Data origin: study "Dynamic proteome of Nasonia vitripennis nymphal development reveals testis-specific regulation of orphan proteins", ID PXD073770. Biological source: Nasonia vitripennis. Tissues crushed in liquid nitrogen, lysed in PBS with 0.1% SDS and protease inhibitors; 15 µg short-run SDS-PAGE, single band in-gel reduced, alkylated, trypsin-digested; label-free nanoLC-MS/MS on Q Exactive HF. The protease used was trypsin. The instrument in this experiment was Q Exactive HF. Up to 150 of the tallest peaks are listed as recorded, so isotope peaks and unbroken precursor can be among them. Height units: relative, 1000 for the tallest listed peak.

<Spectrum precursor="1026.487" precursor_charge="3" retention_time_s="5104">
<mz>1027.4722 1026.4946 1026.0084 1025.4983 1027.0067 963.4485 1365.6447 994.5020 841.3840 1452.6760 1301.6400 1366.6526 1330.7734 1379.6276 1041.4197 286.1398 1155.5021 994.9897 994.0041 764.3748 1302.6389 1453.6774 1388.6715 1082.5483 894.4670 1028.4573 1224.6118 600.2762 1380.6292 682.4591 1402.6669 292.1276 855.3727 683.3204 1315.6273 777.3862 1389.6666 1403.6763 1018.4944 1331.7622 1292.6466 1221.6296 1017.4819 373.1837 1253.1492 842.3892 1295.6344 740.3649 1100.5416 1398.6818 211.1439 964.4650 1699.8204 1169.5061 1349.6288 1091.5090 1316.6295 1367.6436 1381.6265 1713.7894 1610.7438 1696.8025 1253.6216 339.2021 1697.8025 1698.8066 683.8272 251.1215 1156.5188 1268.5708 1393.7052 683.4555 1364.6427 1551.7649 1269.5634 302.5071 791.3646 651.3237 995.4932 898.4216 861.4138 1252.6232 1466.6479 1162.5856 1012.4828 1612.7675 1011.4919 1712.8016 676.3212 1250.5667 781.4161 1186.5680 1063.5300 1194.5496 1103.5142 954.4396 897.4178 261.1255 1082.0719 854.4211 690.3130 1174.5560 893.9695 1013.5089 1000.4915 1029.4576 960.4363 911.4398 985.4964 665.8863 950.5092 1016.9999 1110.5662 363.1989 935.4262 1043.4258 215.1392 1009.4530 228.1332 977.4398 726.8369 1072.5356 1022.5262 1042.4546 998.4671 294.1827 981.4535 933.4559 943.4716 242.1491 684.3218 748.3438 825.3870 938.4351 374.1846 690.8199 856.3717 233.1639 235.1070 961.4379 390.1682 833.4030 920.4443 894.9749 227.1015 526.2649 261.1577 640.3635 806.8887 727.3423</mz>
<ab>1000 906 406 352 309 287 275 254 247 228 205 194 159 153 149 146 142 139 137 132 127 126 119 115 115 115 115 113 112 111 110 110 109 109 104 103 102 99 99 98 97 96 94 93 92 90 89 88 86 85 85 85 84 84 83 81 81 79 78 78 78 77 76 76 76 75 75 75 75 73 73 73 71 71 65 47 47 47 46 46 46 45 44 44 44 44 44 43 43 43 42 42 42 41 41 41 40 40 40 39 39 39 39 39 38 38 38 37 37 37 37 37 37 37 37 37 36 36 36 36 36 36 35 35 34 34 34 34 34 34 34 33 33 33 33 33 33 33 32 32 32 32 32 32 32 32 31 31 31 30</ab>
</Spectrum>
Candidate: GKPEGMPFQM[+15.9949]FIFVSPIQGEPM[+15.9949]AYTSR - fairly confident
Explained intensity: 30%
Bonds covered: 10 of 26
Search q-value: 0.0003
Protein: Uncharacterized protein (100118565, A0A7M6UW47)
Precursor neutral mass: 3076.439 Da
Order not shown by the fragments: G1-M6, P7-I12, Q18-E20, P21-A23, T25-R27
Fragment matches:
  292.13 b6-17(2+)
  339.20 internal PIQ
  363.20 y3
  373.18 internal PFQ
  374.18 internal PFQ iso1
  526.26 y4
  600.28 b6
  651.32 y12-64(2+)
  683.32 y12(2+)
  683.83 y12(2+) iso1
  690.31 b12(2+)
  690.82 b12(2+) iso1
  726.84 y13(2+)
  727.34 y13(2+) iso1
  777.39 y7-64
  841.38 y7
  842.39 y7 iso1
  954.44 b9-18
  963.45 y9-64
  1009.45 y9-18
  1017.00 b18-18(2+)
  1017.48 b18-17(2+)
  1091.51 y10-64
  1155.50 y10
  1250.57 y11-18
  1268.57 y11
  1269.56 y11 iso1
  1301.64 y12-64
  1302.64 y12-64 iso1
  1349.63 b24-17(2+)
  1365.64 y12
  1366.65 y12 iso1
  1379.63 b12
  1380.63 b12 iso1
  1381.63 b12 iso2
  1388.67 y13-64
  1389.67 y13-64 iso1
  1452.68 y13
  1453.68 y13 iso1
  1551.76 y14
  1712.80 b15